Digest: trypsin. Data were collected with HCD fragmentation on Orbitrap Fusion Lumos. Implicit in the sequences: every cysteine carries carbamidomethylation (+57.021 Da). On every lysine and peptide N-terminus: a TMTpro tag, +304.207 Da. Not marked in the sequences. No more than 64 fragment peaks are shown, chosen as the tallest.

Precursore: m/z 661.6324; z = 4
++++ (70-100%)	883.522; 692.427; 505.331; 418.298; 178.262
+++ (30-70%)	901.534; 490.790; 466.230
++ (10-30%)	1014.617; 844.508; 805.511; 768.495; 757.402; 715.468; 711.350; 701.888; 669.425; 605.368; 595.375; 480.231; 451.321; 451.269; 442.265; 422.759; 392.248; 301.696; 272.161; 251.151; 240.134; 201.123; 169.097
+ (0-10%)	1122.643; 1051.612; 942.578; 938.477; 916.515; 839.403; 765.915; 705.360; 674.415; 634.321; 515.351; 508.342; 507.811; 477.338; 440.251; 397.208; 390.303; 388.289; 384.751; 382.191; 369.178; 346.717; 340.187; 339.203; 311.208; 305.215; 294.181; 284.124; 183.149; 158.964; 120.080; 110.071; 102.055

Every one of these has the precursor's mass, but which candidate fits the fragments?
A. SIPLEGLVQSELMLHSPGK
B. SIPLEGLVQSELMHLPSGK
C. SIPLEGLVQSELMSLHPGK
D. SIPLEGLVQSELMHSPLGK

Answer: B

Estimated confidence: almost certain
Fragment annotation:
immonium E	102.055
immonium H	110.071
internal-HL	251.151
cleaved tag	305.215
internal-PLE	340.187
y4++	346.717
internal-LMH	382.191
b1	392.248
internal-PLEG	397.208
y1	451.321
a2	477.338
b2	505.331
y2	508.342
y3	595.375
y4-H2O	674.415
y4	692.427
y10++	701.888
b4	715.468
y11-NH3++	757.402
y11++	765.915
y5	805.511
b5	844.508
b6-H2O	883.522
b6	901.534
y6	942.578
b7	1014.617